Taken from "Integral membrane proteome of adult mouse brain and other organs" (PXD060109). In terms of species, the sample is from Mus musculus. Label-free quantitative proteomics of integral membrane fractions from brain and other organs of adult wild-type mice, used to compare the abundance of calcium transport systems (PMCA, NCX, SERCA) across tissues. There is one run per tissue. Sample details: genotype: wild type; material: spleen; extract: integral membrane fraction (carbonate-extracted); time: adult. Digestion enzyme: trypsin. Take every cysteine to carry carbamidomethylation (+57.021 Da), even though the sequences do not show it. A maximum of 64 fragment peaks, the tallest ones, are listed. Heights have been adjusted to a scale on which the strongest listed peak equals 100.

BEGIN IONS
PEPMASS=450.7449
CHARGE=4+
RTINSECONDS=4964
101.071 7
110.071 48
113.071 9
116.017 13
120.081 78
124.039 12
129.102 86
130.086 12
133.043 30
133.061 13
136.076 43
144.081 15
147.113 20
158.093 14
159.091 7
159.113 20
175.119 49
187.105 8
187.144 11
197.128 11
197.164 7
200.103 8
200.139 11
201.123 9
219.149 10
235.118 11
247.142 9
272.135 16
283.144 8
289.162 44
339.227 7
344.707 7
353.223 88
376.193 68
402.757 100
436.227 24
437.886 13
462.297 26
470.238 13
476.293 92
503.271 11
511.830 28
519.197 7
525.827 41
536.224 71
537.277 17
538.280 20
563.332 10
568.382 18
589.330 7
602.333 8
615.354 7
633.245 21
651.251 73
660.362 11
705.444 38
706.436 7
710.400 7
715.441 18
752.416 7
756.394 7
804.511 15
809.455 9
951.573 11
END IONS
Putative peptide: KLGAVVHVFVVDCSNR
Reliability: 99%
Alternative assignments: none
Calculated mass: 1798.9512 Da
Explained intensity: 61%
Cleavages seen: 10 of 15
Neutral mass: 1798.950 Da
Order not shown by the fragments: K1-V6
Peak identities: 175.119 [y(1)], 289.162 [y(2)], 376.193 [y(3)], 536.224 [y(4)], 651.251 [y(5)], 568.382 [b(6)], 705.444 [b(7)], 353.223 [b(7)^2], 804.511 [b(8)], 402.757 [b(8)^2], 951.573 [b(9)], 476.293 [b(9)^2], 525.827 [b(10)^2], 158.093 [y(1)-NH3], 272.135 [y(2)-NH3], 519.197 [y(4)-NH3], 633.245 [y(5)-H2O], 344.707 [b(7)-NH3^2], 219.149 [int(VF-CO)], 247.142 [int(VF)], 110.071 [immonium H], 120.081 [immonium F], 133.043 [immonium C(cam)]